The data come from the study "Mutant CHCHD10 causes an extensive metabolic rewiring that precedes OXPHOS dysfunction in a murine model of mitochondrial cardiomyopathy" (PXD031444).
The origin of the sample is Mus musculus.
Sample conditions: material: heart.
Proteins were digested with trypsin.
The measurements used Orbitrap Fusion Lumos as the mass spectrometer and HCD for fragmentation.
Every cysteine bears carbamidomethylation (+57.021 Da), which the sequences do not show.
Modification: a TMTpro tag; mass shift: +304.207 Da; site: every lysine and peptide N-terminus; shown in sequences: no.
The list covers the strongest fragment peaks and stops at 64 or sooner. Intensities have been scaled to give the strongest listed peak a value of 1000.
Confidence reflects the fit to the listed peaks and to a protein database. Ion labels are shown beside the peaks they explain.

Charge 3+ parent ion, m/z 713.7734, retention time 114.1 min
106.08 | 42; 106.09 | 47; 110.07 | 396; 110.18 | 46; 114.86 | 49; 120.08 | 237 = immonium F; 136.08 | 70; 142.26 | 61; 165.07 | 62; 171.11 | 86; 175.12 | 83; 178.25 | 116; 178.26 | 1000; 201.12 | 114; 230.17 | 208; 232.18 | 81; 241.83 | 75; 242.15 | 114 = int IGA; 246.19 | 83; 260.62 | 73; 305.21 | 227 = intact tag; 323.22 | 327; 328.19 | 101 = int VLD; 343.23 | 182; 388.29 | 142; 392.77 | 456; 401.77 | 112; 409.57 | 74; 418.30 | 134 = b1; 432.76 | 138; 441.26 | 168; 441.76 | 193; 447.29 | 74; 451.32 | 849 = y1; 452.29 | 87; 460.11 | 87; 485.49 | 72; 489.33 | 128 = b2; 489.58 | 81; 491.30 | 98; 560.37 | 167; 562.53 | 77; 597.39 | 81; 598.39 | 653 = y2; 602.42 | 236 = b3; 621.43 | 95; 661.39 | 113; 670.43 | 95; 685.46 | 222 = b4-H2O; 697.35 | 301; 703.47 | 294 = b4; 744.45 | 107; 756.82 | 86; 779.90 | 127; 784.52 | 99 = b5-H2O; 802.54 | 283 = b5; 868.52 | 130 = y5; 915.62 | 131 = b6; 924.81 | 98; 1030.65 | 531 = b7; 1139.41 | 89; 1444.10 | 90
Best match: LAITVLDIGAGNVFK
Certainty: confident
Also possible: nothing close
Chemical formula: C87[13C]14H169N19[15N]4O26
Backbone bonds with an ion: 10 of 14
Protein's organism: Mus musculus
Measured neutral mass: 2138.298 Da
Order taken from the database: I8-A10, G11-V13